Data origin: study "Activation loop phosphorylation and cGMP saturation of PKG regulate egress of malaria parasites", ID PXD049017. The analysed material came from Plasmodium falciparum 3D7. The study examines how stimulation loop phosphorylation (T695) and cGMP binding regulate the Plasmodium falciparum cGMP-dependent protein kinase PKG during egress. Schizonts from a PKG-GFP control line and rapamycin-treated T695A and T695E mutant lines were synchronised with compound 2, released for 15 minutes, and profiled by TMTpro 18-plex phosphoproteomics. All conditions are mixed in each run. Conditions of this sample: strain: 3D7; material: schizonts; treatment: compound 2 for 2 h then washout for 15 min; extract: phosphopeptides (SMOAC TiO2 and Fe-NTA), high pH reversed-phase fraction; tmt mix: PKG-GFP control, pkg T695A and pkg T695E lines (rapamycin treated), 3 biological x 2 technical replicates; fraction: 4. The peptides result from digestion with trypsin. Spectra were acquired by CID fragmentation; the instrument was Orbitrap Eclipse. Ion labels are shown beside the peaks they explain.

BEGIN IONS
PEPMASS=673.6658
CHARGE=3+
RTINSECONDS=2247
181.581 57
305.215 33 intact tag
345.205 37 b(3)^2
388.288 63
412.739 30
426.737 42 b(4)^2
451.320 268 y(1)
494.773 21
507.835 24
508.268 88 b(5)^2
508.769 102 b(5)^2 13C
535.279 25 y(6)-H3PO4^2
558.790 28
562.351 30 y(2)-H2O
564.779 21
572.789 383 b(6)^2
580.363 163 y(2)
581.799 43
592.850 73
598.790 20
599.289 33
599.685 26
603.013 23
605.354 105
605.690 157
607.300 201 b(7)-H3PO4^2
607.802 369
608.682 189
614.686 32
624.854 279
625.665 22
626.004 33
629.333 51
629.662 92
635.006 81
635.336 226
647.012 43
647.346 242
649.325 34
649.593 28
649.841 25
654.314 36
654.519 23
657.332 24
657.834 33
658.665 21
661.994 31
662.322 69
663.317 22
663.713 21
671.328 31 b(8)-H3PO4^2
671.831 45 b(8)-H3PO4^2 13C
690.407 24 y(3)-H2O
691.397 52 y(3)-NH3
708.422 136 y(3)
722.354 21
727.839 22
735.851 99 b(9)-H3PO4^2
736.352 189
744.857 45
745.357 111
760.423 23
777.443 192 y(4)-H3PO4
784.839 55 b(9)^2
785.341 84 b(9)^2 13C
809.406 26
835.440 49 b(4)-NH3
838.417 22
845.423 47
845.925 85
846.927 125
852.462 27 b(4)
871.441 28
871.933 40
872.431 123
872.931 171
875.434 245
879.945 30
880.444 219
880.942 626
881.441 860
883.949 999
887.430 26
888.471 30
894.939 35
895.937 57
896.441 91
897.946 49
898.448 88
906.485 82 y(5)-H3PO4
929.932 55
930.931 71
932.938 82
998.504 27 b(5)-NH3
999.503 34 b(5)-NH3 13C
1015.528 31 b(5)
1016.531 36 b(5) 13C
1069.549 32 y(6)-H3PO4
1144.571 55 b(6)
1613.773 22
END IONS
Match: (+304.21)-RNNYYES(+79.97)QEK(+304.21)
How sure: near certain, 99%
Mods: a TMTpro tag on the N-terminus, phosphorylation on S7 and a TMTpro tag on K10 | Chemical formula: C72[13C]14H134N19[15N]4O30P | Theoretical neutral mass: 2017.9756 Da | Mass error: +0.0 ppm | Backbone bonds with an ion: 7 of 9 | Protein's organism: Plasmodium falciparum | Neutral mass: 2017.976 Da